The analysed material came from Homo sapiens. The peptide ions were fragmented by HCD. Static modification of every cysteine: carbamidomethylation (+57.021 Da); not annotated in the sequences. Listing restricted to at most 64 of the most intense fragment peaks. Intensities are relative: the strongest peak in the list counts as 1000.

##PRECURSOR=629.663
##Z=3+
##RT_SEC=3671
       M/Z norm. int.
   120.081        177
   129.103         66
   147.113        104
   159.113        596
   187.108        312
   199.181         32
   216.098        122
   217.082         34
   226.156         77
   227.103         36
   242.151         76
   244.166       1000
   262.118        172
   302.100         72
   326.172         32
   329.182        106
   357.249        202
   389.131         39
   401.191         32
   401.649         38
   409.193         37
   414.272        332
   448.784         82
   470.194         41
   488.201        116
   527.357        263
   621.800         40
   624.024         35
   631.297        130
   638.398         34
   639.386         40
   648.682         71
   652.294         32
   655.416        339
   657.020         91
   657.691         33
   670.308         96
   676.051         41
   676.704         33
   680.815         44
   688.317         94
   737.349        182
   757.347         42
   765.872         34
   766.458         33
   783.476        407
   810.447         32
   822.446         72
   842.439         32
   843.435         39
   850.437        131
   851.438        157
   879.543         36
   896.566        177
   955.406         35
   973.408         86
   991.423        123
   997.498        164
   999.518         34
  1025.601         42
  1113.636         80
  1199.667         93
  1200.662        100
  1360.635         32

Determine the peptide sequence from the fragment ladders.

Precursor m/z 629.663 at 3+ works out to 1885.967 Da neutral mass.

y series (read from the C-terminus; start 19.018, water plus a proton):
y1 147.113: +128.095 = K
y2 244.166: +97.053 = P
y3 357.249: +113.083 = L/I
y4 414.272: +57.023 = G
y5 527.357: +113.085 = L/I
y6 655.416: +128.059 = Q
y7 783.476: +128.060 = Q
y8 896.566: +113.090 = L/I
y9 1025.601: +129.035 = E
y11 1199.667: +174.066 = tentatively S + S
Gap between the last y ion and the whole peptide (MH+): 687.31 = unidentified residues

The b-ion series, read from the N-terminus, with a start of 1.007 (one proton):
b2 187.108: +186.101 = possibly S + V (order not shown)
b 488.201: +301.093 = possibly D + W (order not shown)
b 688.317: +200.116 = possibly L/I + S, or T + V (order not shown)
b 991.423: +303.106 = unidentified residues
b 1360.635: +369.212 = unidentified residues

That gives [186.101 Da][301.093 Da][200.116 Da][174.066 Da]ELQQLGLPK; these steps do not settle the rest. Read L as L or I.

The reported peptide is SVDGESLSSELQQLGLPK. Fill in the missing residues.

Gap 186.101 -> SV (186.100)
Gap 301.093 -> DGE (301.091)
Gap 200.116 -> SL (200.116)
Gap 174.066 -> SS (174.064)
The whole peptide comes to 1885.963 Da, against 1885.967 measured.

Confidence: high, 99%
Interpreted peaks:
ion	m/z
y1	147.113
y2	244.166
y3	357.249
y4	414.272
y5	527.357
y6	655.416
y7	783.476
y8	896.566
y8++	448.784
y9	1025.601
y11	1199.667
b2	187.108
b5	488.201
b7	688.317
b10	991.423
b13	1360.635
y1-H2O	129.103
y2-H2O	226.156
b5-H2O	470.194
b7-H2O	670.308
b10-H2O	973.408
a2	159.113
internal-ES	217.082
internal-LQ	242.151
internal-DGE	302.100
internal-DGES	389.131
y11 M+1	1200.662